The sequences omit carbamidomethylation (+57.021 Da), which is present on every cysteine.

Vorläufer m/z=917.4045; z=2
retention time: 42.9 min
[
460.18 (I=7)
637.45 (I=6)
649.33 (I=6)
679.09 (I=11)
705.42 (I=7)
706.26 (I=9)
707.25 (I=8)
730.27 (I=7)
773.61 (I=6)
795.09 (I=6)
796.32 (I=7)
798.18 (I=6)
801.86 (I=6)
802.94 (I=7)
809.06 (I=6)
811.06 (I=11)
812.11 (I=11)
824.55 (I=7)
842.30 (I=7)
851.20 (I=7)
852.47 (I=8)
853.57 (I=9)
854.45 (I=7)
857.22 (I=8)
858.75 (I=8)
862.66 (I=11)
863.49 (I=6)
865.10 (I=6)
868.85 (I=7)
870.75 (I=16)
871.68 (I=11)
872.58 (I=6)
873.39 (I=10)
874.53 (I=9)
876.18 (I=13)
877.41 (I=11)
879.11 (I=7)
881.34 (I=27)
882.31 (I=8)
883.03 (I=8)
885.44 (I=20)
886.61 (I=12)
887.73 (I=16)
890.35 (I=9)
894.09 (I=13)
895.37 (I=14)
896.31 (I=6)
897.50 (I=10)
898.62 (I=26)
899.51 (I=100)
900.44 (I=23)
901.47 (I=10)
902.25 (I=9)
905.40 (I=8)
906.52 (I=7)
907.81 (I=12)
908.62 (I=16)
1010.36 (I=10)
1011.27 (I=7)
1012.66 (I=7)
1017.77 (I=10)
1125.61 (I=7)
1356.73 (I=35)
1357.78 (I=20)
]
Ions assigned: y11^2 (679.09) | y7-NH3 (853.57) | y7 (870.75) | y7+i (871.68) | parent-H2O^2 (908.62) | y8 (1017.77) | y11 (1356.73) | y11+i (1357.78)
Proposed peptides: {"DCTTPLEM[Oxidation]FSNVEFK": "possible"}

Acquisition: The origin of the sample is Homo sapiens. The study asks how ATAD5, a PCNA unloader, limits R-loops at transcription-replication conflicts. Strep-tagged ATAD5 was pulled down from nuclear extracts of transfected HEK293T cells and compared with mock pull-downs to identify interacting proteins such as RNA helicases. The sample: strain: HEK293T; material: nuclear extract; treatment: bait Strep-tagII-ATAD5; extract: Strep-Tactin pull-down. For digestion, trypsin was used. Instrument: Orbitrap Fusion Lumos (fragmentation by CID). Fragments were measured at unit resolution, so match them within 0.5 m/z.